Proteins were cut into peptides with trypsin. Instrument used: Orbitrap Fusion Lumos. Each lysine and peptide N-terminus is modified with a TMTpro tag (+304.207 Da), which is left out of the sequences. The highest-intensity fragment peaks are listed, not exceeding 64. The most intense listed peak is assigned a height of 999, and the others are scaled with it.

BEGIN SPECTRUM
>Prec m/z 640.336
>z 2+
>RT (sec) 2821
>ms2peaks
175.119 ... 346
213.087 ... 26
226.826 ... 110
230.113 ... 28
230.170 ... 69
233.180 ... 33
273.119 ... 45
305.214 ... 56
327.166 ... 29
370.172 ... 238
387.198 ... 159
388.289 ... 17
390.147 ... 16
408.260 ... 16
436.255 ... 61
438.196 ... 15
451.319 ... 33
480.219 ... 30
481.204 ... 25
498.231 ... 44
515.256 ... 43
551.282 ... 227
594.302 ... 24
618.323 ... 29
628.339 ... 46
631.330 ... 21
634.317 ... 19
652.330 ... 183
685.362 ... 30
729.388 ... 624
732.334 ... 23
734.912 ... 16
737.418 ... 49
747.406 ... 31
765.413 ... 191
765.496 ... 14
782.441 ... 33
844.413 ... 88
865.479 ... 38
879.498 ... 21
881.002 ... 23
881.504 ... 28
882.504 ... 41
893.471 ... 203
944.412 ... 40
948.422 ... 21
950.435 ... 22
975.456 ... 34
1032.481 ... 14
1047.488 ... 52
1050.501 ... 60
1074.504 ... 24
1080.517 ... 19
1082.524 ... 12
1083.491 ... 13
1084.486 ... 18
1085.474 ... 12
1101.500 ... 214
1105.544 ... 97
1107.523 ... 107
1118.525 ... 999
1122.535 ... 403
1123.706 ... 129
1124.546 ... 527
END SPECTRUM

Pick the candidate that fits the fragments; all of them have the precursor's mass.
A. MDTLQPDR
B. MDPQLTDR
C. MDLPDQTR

Option A. Series b and y, matched ions: 12 for A, 6 for B and 6 for C.

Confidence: almost certain, 99%
Peak annotations:
ion	m/z
y1	175.119
internal PD	213.087
y2-NH3	273.119
tag ion	305.214
y3-NH3	370.172
y3	387.198
a1	408.260
b1	436.255
y4-NH3	498.231
y4	515.256
b2	551.282
y5	628.339
p-H2O^2+	631.330
b3-H2O	634.317
b3	652.330
y6	729.388
a4	737.418
b4-H2O	747.406
b4	765.413
y7	844.413
a5	865.479
b5	893.471
b7	1105.544